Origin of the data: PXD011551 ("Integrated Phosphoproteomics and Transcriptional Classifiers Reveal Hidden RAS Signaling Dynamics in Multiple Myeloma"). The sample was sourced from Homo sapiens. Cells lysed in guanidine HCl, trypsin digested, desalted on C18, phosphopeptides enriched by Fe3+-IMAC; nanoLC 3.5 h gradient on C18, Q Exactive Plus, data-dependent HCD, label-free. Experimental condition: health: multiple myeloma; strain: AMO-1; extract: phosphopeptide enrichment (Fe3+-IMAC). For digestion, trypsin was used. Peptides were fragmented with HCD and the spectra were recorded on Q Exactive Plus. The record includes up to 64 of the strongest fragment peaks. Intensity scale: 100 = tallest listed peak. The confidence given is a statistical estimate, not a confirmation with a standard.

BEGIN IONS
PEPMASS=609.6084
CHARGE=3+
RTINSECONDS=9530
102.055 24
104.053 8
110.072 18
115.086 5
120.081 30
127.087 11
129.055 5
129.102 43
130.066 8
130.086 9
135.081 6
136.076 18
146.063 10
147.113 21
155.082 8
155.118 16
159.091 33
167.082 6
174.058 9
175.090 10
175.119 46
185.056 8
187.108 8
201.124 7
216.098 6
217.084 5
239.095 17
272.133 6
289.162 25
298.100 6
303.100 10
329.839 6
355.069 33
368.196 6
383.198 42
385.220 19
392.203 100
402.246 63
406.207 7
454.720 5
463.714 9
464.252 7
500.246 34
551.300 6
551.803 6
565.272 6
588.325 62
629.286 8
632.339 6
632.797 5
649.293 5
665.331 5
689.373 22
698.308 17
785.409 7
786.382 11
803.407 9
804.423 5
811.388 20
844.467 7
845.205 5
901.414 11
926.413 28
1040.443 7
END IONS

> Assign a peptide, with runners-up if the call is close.
- RVEDES[Phospho]LDNTWLNR [secure]

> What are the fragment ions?
102.06 imm. E, 120.08 b2-NH3++, 159.09 imm. W, 175.12 y1, 216.10 internal NT, 272.13 y2-NH3, 289.16 y2, 368.20 b3-NH3, 385.22 b3, 402.25 y3, 463.71 b8-H3PO4++, 500.25 b4, 588.33 y4, 629.29 b5, 689.37 y5, 698.31 b6-H3PO4, 785.41 y6-H2O, 786.38 y6-NH3, 811.39 b7-H3PO4, 901.41 y7-NH3, 926.41 b8-H3PO4